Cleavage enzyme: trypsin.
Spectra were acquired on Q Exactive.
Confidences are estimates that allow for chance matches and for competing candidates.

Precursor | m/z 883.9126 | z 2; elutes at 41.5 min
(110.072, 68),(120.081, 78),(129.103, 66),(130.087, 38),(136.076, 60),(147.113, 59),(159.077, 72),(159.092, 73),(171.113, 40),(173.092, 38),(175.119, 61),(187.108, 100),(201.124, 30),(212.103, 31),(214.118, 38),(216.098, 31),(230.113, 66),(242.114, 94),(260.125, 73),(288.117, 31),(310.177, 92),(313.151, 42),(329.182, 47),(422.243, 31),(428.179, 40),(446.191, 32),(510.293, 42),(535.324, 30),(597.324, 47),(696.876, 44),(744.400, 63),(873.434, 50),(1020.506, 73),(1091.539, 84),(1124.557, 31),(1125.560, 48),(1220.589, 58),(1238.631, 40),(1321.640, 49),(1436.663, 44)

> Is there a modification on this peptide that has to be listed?
No.

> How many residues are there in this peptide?
Peptide length = 16 residues.

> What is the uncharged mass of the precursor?
Applying (m/z − 1.00728) × 2 yields 1765.811 Da.

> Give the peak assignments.
- 120.08: imm(F)
- 129.10: y1-H2O
- 130.09: y1-NH3
- 136.08: imm(Y)
- 147.11: y1
- 159.08: b2
- 173.09: internal-TA
- 201.12: internal-SI
- 212.10: internal-GTA-H2O
- 230.11: internal-GTA
- 242.11: b3-H2O
- 260.13: b3
- 288.12: internal-TAD
- 310.18: y2
- 313.15: b4-H2O
- 428.18: b5-H2O
- 446.19: b5
- 510.29: y4
- 597.32: y5
- 744.40: y6
- 873.43: y7
- 1020.51: y8
- 1091.54: y9
- 1220.59: y10
- 1321.64: y11
- 1436.66: y12

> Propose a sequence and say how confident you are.
TGTADTEAFEFSSIYK (very strong, 99%)

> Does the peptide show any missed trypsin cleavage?
There are none.

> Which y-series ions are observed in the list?
y1, y2, y4, y5, y6, y7, y8, y9, y10, y11 and y12.

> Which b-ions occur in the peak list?
b2, b3 and b5.

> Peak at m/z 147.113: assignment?
For m/z 147.113, the assignment is y1: the last residue (K), charge 1+.